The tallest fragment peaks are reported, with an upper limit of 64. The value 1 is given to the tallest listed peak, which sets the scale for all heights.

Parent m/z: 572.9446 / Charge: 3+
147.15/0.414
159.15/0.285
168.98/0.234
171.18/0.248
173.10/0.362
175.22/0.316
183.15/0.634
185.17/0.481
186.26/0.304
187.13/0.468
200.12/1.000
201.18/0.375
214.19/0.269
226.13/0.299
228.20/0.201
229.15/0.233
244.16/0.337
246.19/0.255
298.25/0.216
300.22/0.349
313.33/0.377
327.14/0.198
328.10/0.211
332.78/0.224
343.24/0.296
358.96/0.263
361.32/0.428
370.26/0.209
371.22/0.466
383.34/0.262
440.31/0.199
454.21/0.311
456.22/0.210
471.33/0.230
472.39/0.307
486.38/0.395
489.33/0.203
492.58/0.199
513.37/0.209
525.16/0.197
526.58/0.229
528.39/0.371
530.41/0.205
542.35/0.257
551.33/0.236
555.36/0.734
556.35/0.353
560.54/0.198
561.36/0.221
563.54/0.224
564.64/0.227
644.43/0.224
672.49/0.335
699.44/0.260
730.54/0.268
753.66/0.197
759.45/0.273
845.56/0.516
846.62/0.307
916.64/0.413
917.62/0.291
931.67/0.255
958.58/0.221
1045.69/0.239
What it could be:
* AQLTGSDQADFEAHVK [99%]
Precursor mass error: +0.3 ppm
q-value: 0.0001
Protein's organism: Deinococcus radiodurans
Residues the ladder does not order: A1-Q2, T4-G5, S6-Q8, F11-E12
Fragment ions: {"147.15": "y1", "200.12": "b2", "229.15": "y2-NH3", "246.19": "y2", "313.33": "b3", "383.34": "y3", "454.21": "y4", "471.33": "b5", "530.41": "a6", "730.54": "y6", "759.45": "y14++", "845.56": "y7", "846.62": "y7 13C", "916.64": "y8", "917.62": "y8 13C"}

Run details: Cleavage enzyme: trypsin. How were the ions fragmented? By HCD. MS2 resolution: low (0.5 m/z tolerance).